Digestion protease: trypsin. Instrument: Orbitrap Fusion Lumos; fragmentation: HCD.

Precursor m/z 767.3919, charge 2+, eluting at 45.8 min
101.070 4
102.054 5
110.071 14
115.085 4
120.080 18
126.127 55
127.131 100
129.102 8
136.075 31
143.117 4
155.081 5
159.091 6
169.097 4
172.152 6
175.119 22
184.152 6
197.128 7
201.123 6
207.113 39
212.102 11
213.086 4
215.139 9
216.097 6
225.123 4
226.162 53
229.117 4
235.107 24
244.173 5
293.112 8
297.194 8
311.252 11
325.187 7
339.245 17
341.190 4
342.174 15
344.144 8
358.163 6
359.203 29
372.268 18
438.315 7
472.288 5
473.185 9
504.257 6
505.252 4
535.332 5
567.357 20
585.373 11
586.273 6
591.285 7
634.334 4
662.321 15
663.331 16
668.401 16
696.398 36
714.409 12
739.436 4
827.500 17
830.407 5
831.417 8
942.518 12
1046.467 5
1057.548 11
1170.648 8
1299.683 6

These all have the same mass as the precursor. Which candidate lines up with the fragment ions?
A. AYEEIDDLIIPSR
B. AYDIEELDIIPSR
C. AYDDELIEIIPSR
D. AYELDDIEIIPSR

D
The number of matched b and y ions is 7 for A, 7 for B, 8 for C and 11 for D.

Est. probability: 99%
Labelled peaks: [(102.054, "imm E"), (136.075, "imm Y"), (175.119, "y1"), (207.113, "a2"), (235.107, "b2"), (341.190, "y3-H2O"), (342.174, "y3-NH3"), (344.144, "int(LDD)"), (358.163, "int(ELD)"), (359.203, "y3"), (472.288, "y4"), (473.185, "int(ELDD)"), (567.357, "y5-H2O"), (585.373, "y5"), (696.398, "y6-H2O"), (714.409, "y6"), (827.500, "y7"), (942.518, "y8"), (1057.548, "y9"), (1170.648, "y10"), (1299.683, "y11")]